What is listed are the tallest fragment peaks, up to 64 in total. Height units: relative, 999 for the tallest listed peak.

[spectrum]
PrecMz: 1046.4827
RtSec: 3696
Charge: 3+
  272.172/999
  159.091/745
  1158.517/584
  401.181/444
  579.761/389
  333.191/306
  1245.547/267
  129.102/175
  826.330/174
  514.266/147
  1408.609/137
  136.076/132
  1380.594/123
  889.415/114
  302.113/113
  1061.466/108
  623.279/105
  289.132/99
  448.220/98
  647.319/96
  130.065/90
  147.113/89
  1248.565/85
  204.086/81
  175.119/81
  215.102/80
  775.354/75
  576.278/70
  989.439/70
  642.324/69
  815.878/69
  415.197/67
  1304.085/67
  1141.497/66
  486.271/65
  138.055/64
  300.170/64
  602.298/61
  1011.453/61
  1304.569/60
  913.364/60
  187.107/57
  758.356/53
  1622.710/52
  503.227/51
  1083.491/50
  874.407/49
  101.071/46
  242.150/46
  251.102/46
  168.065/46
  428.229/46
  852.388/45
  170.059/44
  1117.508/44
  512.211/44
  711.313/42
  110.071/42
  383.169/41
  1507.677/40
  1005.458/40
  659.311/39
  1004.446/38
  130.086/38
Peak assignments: imm(Q) = 101.071, y1-H2O = 129.102, y1-NH3 = 130.086, imm(Y) = 136.076, y1 = 147.113, imm(W) = 159.091, a2 = 187.107, b2 = 215.102, int. LQ = 242.150, int. YS = 251.102, int. C[Carbamidomethyl]K = 289.132, int. WL = 300.170, int. DW = 302.113, y2 = 333.191, b3-H2O = 383.169, b3 = 401.181, int. DWL = 415.197, int. WLQ = 428.229, y3 = 448.220, a4 = 486.271, int. C[Carbamidomethyl]KVD = 503.227, int. PGDNQ = 512.211, b4 = 514.266, y4 = 576.278, y10^2+ = 579.761, y11^2+ = 623.279, b5 = 642.324, y5 = 647.319, b13^2+ = 758.356, b14^2+ = 815.878, y15-H2O^2+ = 852.388, y7 = 889.415, y8 = 1004.446, y17^2+ = 1005.458, b9-H2O = 1011.453, y9 = 1061.466, y19^2+ = 1083.491, y10-NH3 = 1141.497, y10 = 1158.517, y11 = 1245.547, y22^2+ = 1248.565, y23-NH3^2+ = 1304.085, y12 = 1408.609, y13 = 1507.677, y14 = 1622.710
Best candidate: VDWLQSQN[Deamidated]GVC[Carbamidomethyl]KVDVYSPGDNQAQDWK
Confidence: 0.90
Next best: VDWLQSQ[Deamidated]NGVC[Carbamidomethyl]KVDVYSPGDNQAQDWK [0.05]
Too few site-determining ions to place the modification firmly.
PTMs: deamidation on N8 and carbamidomethylation on C11 | Chemical formula: C136H201N37O47S | Error: +2.1 ppm | Bond coverage: 19 of 26 | Organism: Homo sapiens | Measured neutral mass: 3136.426 Da

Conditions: The sample was taken from Homo sapiens. The peptides come from proteins digested with trypsin. Fragmentation method: HCD.